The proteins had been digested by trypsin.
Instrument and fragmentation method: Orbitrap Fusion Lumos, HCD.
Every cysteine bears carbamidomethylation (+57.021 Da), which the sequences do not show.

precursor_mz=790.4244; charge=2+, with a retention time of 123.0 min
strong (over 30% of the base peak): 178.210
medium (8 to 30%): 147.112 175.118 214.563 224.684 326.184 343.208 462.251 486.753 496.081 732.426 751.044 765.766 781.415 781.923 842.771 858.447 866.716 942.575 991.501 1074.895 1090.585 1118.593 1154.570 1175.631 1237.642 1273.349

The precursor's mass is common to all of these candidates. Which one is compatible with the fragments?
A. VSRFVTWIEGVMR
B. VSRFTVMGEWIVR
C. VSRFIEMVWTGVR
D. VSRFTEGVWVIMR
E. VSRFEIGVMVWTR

A, VSRFVTWIEGVMR. Matched ions (b and y): 8 for A, 4 for B, 4 for C, 4 for D and 6 for E.

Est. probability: 0.99
Fragment annotation:
175.118 y1
462.251 y4
991.501 y8
1090.585 y9
1237.642 y10
343.208 b3
1118.593 b9
1175.631 b10
326.184 b3-NH3
858.447 b7-H2O
781.415 prec-H2O(2+)
781.923 prec-NH3(2+)